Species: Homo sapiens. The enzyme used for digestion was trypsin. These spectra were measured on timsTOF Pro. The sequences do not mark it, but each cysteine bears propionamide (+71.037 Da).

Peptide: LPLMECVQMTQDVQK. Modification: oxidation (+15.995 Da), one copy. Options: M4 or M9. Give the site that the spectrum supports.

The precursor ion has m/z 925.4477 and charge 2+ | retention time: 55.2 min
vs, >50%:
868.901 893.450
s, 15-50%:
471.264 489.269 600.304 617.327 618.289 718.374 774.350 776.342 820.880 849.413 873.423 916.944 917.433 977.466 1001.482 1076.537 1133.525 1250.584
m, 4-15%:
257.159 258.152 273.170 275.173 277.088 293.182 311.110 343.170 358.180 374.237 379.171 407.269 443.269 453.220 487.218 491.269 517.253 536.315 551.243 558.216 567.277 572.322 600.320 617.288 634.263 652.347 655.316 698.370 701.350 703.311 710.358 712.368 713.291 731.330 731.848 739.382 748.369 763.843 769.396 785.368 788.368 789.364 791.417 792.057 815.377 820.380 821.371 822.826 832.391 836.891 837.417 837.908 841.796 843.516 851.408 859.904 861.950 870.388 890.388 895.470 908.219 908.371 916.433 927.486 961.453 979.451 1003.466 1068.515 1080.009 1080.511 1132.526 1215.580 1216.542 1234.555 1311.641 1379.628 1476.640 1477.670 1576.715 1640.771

The site turns out to be M4: LPLM(ox)ECVQMTQDVQK. The fragment evidence, y7 at 849.413, y8 at 977.466 and y10 at 1250.584, agrees with M4 but not with M9.

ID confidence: 99%
Marked peaks:
  275.17 y2
  374.24 y3
  489.27 y4
  617.33 y5
  718.37 y6
  849.41 y7
  977.47 y8
  1076.54 y9
  1250.58 y10
  1379.63 y11
  763.84 y12^2
  820.38 y13^2
  868.90 y14^2
  471.26 b4
  600.30 b5
  774.35 b6
  873.42 b7
  1001.48 b8
  1132.53 b9
  1476.64 b12
  257.16 y2-18
  701.35 y6-17
  832.39 y7-17
  617.29 y10-17^2
  859.90 y14-18^2
  407.27 b4-64
  710.36 b6-64
  1068.52 b9-64
  1215.58 b10-18
  1216.54 b10-17
  443.27 a4
  893.45 prec-64^2
  916.43 prec-18^2
  916.94 prec-17^2
  358.18 int PLM(ox)